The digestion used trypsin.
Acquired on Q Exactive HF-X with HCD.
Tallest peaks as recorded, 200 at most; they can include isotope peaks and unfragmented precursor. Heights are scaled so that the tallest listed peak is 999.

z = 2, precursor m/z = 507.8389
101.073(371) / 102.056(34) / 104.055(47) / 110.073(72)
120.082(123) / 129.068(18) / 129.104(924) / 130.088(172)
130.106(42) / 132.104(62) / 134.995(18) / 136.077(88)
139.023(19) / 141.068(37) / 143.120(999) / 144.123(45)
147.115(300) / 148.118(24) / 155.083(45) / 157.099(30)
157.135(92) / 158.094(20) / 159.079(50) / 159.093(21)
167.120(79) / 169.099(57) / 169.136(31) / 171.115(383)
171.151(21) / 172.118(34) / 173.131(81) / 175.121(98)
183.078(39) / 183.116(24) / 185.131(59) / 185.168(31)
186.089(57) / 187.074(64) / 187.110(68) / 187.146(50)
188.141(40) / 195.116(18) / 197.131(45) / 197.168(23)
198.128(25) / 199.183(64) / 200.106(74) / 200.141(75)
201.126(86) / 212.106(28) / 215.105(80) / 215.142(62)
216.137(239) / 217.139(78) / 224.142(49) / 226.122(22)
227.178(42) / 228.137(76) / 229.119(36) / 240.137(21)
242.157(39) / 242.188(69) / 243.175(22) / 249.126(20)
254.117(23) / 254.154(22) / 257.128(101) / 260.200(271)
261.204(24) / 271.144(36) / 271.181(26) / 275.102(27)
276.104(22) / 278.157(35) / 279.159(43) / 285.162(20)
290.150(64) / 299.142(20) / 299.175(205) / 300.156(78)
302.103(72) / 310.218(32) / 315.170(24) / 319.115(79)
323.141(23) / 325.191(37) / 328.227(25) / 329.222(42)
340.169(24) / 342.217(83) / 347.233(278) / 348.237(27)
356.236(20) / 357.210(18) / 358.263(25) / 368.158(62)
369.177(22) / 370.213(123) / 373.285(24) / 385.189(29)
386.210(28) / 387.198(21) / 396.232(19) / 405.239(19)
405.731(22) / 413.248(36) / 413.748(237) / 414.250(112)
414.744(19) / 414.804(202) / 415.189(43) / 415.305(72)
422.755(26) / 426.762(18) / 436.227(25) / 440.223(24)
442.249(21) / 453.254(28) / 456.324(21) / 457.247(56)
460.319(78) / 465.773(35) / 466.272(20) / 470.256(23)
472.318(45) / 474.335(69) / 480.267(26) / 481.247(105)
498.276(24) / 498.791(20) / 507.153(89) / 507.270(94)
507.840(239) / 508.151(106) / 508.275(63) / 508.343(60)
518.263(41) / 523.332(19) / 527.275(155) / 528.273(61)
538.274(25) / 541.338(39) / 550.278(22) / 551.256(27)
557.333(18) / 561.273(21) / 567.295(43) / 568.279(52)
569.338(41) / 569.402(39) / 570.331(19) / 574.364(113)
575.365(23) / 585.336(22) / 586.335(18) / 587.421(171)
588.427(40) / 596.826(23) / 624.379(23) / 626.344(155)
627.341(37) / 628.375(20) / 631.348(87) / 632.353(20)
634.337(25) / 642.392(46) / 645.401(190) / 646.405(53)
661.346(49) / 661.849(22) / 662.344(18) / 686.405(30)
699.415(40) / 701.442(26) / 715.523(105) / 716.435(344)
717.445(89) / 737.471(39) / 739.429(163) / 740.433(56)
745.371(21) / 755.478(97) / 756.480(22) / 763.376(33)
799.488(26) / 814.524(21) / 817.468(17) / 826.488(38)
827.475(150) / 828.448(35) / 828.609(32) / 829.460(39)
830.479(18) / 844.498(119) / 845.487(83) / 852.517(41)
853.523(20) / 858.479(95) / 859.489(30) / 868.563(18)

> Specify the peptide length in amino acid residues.
9 residues in total.

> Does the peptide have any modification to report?
No, there is none to report.

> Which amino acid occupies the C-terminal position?
K = lysine.

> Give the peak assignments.
y1 +K (147.115), y2 +I (260.200), y3 +L (373.285), y4 +T (474.335), y5 +I (587.421), y6 +K (715.523), y6++ (358.263), y7 +L (828.609), y7++ (414.804), y8++ +D (472.318), b2 +AD (187.074), b3 +L (300.156), b5 +KI (541.338), b6 +T (642.392), b7 +L (755.478), b8 +I (868.563), y1-H2O (129.104), y1-NH3 (130.088), y2-H2O (242.188), y2-NH3 (243.175), y4-H2O (456.324), b5-H2O (523.332), b6-H2O (624.379), b7-H2O (737.471), a2 (159.079), prec++ (507.840), y1-H2O isotope (130.106), y1 isotope (148.118), y2 isotope (261.204), y7++ isotope (415.305), prec++ isotope (508.343), y5 isotope (588.427), b7 isotope (756.480)

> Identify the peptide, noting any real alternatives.
#1 ADLKITLIK	confident, 99%
Apparently also in the isolation window: GLQAANISKL, 2+, precursor 507.81. Ions: y1 (132.104), b2 (171.115), b3 (299.175), y3 (347.233), b4 (370.213), y4 (460.319), y5 (574.364), y6 (645.401), y7 (716.435), y8 (844.498)